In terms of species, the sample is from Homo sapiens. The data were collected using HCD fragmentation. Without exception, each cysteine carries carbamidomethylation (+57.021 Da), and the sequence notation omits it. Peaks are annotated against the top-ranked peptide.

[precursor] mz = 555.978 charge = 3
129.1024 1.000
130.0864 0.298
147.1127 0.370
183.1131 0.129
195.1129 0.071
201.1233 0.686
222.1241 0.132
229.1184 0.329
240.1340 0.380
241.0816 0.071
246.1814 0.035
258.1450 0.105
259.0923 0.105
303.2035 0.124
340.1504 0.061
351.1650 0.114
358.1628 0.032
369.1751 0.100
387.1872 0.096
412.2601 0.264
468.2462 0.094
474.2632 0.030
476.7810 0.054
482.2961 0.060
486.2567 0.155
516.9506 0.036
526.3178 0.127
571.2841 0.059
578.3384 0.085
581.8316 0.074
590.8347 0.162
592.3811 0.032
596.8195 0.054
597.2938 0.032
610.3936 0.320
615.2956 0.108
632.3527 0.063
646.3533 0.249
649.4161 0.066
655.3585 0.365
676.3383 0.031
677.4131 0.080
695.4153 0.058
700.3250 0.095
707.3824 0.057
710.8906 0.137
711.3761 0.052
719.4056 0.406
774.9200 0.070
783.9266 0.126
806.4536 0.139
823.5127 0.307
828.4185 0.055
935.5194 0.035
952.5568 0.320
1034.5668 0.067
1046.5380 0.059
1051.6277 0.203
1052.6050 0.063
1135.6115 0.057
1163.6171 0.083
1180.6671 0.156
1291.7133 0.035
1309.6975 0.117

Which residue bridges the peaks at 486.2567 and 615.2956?
The two peaks differ by 129.0389; this matches glutamate (E), residue mass 129.0426.

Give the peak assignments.
147.1127: y1 +K, 246.1814: y2 +V, 303.2035: y3 +G, 610.3936: y6 +PPI, 823.5127: y8 +GR, 412.2601: y8 2+, 952.5568: y9 +E, 476.7810: y9 2+, 1051.6277: y10 +V, 526.3178: y10 2+, 1180.6671: y11 +E, 590.8347: y11 2+, 1309.6975: y12 +E, 655.3585: y12 2+, 719.4056: y13 2+ +K, 783.9266: y14 2+ +E, 229.1184: b2 +VE, 486.2567: b4 +KE, 615.2956: b5 +E, 129.1024: y1-H2O, 130.0864: y1-NH3, 935.5194: y9-NH3, 581.8316: y11-H2O 2+, 1291.7133: y12-H2O, 646.3533: y12-H2O 2+, 710.8906: y13-NH3 2+, 774.9200: y14-H2O 2+, 468.2462: b4-H2O, 597.2938: b5-H2O, 201.1233: a2, 195.1129: internal-PP, 240.1340: internal-EK-H2O, 241.0816: internal-EE-H2O, 258.1450: internal-EK, 259.0923: internal-EE, 340.1504: internal-EEV-H2O, 358.1628: internal-EEV, 369.1751: internal-EKE-H2O, 387.1872: internal-EKE

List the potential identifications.
VEKEEVEGRPPIGVK
Confidence in the match: very high, 99%

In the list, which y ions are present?
y1, y2, y3, y6, y8, y9, y10, y11, y12, y13 and y14.

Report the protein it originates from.
AP-1 complex subunit mu-2 (AP1M2, Q9Y6Q5), residues 365 to 379.